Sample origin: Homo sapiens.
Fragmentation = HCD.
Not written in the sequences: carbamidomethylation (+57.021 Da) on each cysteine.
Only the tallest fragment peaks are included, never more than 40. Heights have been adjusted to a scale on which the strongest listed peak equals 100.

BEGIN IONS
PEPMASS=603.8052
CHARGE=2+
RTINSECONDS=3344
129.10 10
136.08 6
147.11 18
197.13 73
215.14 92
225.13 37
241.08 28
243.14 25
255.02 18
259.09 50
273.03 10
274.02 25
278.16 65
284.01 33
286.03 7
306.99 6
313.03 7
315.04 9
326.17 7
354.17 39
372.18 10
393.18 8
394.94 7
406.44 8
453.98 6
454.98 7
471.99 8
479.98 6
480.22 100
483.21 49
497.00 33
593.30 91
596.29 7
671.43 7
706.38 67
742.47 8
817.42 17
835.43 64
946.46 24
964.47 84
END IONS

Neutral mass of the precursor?
1205.596 Da [(m/z − 1.00728) × 2].

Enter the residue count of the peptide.
The peptide has 10 residues.

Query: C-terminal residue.
That is lysine (K).

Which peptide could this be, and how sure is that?
1. Q[+0.9840]LEELLSDMK	secure

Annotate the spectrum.
129.10 (y1-H2O+), 147.11 (y1+), 215.14 (a2+), 225.13 (b2-H2O+), 241.08 (int(EE-H2O)), 243.14 (b2+), 259.09 (int(EE)), 278.16 (y2+), 354.17 (b3-H2O+), 372.18 (b3+), 393.18 (y3+), 480.22 (y4+), 483.21 (b4-H2O+), 593.30 (y5+), 596.29 (b5-H2O+), 706.38 (y6+), 817.42 (y7-H2O+), 835.43 (y7+), 946.46 (y8-H2O+), 964.47 (y8+)

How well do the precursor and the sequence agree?
The error is +9.0 ppm relative to the theoretical m/z of 603.7998.